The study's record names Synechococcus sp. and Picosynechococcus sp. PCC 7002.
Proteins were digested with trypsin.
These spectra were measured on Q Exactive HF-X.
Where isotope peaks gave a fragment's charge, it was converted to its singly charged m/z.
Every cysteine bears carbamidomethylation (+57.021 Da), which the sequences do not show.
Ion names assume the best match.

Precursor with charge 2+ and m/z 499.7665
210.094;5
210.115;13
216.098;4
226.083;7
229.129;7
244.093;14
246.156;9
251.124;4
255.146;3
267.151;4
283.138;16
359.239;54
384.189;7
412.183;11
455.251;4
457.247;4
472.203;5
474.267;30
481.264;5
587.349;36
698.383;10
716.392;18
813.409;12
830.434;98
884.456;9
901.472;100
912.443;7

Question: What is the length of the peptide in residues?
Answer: Residues: 9.

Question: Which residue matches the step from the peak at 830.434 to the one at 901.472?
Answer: The gap equals 71.038 and corresponds to alanine (A), which has a residue mass of 71.037.

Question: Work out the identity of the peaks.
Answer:
246.156 → y2
359.239 → y3
474.267 → y4
587.349 → y5
716.392 → y6
830.434 → y7
901.472 → y8
283.138 → b3
412.183 → b4
229.129 → y2-NH3
698.383 → y6-H2O
813.409 → y7-NH3
255.146 → a3
384.189 → a4
216.098 → internal NE-CO
226.083 → internal NE-H2O
244.093 → internal NE
472.203 → internal NEID

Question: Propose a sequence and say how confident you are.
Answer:
#1 PANEIDLAR, 99%

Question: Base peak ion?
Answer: The signal at m/z 901.472 corresponds to y8, namely the last 8 residues (ANEIDLAR), charge 1+.

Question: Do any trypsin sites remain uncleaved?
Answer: Zero.

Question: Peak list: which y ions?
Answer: y2, y3, y4, y5, y6, y7 and y8.